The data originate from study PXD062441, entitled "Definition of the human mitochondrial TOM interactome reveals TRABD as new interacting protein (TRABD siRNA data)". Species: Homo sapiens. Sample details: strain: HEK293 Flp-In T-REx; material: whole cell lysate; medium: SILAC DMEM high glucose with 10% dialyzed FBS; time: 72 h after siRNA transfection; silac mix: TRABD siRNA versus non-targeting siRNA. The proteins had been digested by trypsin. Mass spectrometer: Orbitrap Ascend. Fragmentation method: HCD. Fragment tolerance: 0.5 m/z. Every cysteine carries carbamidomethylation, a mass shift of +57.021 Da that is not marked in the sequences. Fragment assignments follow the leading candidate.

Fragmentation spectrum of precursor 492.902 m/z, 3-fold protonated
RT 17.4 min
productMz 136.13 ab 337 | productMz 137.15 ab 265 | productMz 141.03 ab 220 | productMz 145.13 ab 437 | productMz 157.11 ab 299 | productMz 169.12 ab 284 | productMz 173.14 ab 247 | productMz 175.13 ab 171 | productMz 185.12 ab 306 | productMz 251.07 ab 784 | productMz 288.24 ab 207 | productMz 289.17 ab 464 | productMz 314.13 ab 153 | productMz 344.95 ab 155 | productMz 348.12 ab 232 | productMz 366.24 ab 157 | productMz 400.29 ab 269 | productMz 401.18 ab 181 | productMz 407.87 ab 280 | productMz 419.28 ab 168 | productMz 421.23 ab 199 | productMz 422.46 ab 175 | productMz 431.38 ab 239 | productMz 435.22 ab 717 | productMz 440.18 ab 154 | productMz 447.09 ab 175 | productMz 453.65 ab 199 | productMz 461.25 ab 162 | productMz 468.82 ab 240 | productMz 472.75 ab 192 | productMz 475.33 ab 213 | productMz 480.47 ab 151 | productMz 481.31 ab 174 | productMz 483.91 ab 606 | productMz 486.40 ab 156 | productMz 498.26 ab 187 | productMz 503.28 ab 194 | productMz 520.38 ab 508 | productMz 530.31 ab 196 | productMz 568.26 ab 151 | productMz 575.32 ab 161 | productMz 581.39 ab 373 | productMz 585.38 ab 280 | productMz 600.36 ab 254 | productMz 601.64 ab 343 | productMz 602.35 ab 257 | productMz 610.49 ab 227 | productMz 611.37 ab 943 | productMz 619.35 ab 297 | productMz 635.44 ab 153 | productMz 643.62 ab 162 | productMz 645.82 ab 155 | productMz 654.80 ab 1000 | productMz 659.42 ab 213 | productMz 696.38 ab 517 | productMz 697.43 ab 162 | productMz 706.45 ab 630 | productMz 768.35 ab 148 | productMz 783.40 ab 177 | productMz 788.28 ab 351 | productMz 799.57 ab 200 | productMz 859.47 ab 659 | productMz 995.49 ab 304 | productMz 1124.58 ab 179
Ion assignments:
141.03 a2
169.12 b2
185.12 y1
314.13 y2
421.23 y7-H2O++
498.26 y8++
530.31 y4
600.36 b6-H2O
611.37 y10++
645.82 y11-H2O++
654.80 y11++
659.42 y5
788.28 y6
859.47 y7
995.49 y8
1124.58 y9
Proposed peptides: {"APSPEK[Label:13C(6)15N(2)]AEEESER[Label:13C(6)15N(4)]": 0.99}
Modifications: a heavy SILAC label on K6 and a heavy SILAC label on R13; Theoretical neutral mass: 1475.6859 Da; Share of listed intensity explained: 30%; Backbone bonds with an ion: 10 of 12; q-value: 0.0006; Protein: Asparagine synthetase [glutamine-hydrolyzing] (ASNS, P08243)